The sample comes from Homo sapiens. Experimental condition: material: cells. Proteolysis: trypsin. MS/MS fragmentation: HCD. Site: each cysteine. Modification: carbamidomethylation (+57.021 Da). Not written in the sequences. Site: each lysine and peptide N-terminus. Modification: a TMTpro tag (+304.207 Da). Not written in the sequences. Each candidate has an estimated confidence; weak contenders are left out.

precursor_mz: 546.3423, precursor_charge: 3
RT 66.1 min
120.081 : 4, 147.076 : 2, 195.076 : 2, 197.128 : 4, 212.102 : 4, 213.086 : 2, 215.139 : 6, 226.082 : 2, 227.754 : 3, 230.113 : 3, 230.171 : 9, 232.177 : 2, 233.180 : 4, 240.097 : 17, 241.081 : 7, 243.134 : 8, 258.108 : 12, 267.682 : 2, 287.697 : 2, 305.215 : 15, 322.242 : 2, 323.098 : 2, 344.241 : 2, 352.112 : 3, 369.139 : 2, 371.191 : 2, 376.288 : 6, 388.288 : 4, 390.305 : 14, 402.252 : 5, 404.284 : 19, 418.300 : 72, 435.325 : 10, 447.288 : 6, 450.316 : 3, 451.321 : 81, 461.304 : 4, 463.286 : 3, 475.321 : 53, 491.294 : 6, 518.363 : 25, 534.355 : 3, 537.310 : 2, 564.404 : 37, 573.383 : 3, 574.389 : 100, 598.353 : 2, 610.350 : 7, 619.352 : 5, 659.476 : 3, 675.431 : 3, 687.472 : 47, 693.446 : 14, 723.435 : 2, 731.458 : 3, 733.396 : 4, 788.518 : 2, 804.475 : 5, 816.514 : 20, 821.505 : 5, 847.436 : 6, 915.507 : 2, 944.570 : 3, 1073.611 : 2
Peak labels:
m/z 215.14: internal LE-CO
m/z 230.11: internal EQ-CO
m/z 240.10: internal EQ-H2O
m/z 243.13: internal LE
m/z 258.11: internal EQ
m/z 305.22: whole tag
m/z 371.19: internal LEQ
m/z 376.29: a1
m/z 402.25: y4-H2O(2+)
m/z 404.28: b1
m/z 451.32: y1
m/z 475.32: b2
m/z 564.40: y2
m/z 574.39: b3
m/z 659.48: a4
m/z 675.43: y3-H2O
m/z 687.47: b4
m/z 693.45: y3
m/z 788.52: a5
m/z 804.48: y4-NH3
m/z 816.51: b5
m/z 821.51: y4
m/z 944.57: b6
m/z 1073.61: b7
Proposed peptide: VAVLEQEIK (prob. 99%)
Modified residues: only the fixed ones
Monoisotopic mass: 1636.0057 Da
Intensity explained: 66%
Bond coverage: 8 of 8
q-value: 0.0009
Source protein: Spindle assembly abnormal protein 6 homolog (SASS6, Q6UVJ0)
Protein positions: 324-332
Organism: Homo sapiens
Neutral mass: 1636.005 Da